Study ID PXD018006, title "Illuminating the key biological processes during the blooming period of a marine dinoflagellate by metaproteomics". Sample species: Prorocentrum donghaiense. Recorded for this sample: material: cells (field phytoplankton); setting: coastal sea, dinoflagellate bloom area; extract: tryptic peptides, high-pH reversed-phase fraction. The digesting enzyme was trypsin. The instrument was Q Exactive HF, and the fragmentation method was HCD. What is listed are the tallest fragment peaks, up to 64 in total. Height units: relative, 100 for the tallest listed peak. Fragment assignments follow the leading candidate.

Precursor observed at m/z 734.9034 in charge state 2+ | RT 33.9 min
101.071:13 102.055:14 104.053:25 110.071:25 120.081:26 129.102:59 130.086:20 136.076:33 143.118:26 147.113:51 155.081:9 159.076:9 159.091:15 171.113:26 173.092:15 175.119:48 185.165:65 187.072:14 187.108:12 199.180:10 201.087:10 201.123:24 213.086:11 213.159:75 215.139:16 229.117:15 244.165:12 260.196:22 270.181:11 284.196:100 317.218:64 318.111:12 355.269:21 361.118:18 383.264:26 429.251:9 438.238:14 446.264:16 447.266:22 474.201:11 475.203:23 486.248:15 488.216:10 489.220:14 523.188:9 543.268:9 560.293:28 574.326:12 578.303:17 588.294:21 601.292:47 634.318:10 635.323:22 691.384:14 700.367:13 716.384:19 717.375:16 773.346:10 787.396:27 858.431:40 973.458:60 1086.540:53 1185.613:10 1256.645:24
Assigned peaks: none
Candidate: unassigned
Neutral mass: 1467.792 Da